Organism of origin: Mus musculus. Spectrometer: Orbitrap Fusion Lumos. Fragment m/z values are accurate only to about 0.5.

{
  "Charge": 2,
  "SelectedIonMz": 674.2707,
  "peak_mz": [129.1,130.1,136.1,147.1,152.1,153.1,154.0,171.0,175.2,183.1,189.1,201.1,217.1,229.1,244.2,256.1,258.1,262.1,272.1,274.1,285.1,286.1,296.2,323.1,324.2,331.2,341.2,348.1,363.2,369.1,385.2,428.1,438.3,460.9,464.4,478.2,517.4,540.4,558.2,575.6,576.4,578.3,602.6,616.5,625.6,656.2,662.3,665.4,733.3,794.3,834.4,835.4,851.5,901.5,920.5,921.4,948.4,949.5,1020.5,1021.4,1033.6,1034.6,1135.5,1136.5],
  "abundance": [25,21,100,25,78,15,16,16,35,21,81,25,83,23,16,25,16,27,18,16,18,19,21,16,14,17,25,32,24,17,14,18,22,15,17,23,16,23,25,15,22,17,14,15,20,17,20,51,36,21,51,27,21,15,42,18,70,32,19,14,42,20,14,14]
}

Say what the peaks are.
y1-H2O at 129.1, y1 at 147.1, a2 at 189.1, b2 at 217.1, y2-H2O at 258.1, y3 at 363.2, y9-H3PO4^2+ at 460.9, y4 at 464.4, y10-H3PO4^2+ at 517.4, y5 at 578.3, precursor-H3PO4^2+ at 625.6, y7 at 794.3, y8 at 851.5, y9-H3PO4 at 920.5, y9-H3PO4 isotope at 921.4, y10-H3PO4 at 1033.6, y10-H3PO4 isotope at 1034.6

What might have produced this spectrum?
SELS(+79.97)GESNTSEK (prob. 0.99)

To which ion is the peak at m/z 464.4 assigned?
The peak at m/z 464.4 is y4: the last 4 residues (TSEK), charge 1+.

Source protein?
Nuclear exosome regulator NRDE2 (Nrde2, Q80XC6), residues 68 to 79.

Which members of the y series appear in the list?
y1, y3, y4, y5, y7 and y8.

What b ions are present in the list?
b2.